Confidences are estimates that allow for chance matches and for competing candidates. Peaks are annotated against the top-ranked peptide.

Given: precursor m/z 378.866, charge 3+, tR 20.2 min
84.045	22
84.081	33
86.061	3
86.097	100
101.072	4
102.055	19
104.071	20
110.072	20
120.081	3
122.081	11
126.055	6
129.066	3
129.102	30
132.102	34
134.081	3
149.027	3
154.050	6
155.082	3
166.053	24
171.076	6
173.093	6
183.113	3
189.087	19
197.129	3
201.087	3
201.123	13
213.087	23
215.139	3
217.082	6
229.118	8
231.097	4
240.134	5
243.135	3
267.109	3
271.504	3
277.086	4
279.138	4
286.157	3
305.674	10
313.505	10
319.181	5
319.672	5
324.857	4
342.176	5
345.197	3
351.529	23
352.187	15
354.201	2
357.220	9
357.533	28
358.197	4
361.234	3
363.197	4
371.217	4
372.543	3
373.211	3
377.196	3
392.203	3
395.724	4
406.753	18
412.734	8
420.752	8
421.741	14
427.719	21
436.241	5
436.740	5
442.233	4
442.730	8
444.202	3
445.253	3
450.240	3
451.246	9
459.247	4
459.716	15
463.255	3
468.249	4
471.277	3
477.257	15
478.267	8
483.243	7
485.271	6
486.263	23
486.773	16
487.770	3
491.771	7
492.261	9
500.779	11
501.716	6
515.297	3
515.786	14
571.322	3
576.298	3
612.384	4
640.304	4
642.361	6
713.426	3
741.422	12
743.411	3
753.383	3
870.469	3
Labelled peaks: 84.05 [E-H2O immonium] | 84.08 [K-NH3 immonium] | 102.06 [E immonium] | 166.05 [y1] | 201.12 [a2] | 229.12 [b2] | 231.10 [y2-CH4SO] | 277.09 [y2-H2O] | 357.22 [b3] | 357.53 [parent-CH4SO³⁺] | 371.22 [b6²⁺] | 420.75 [b7²⁺] | 485.27 [b8²⁺] | 642.36 [b5] | 713.43 [a6] | 741.42 [b6]
Peptide matches:
1) VEKREVVEM(ox) 90%
Elemental formula: C47H83N13O17S
Share of listed intensity explained: 22%
Bond coverage: 6 of 8
Organism: Homo sapiens
Observed mass: 1133.576 Da
Order not shown by the fragments: V1-E2, R4-E5

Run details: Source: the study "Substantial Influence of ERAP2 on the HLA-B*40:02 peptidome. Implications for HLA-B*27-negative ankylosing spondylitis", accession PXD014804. Taxonomy: Homo sapiens. Conditions of this sample: strain: HMy2.C1R transfected with HLA-B*40:02; material: B lymphoblastoid cells; extract: HLA class I-bound peptides (W6/32 immunoaffinity, acid elution). Note that the peptides were measured with no protease digestion. Which instrument and fragmentation? Q Exactive and HCD.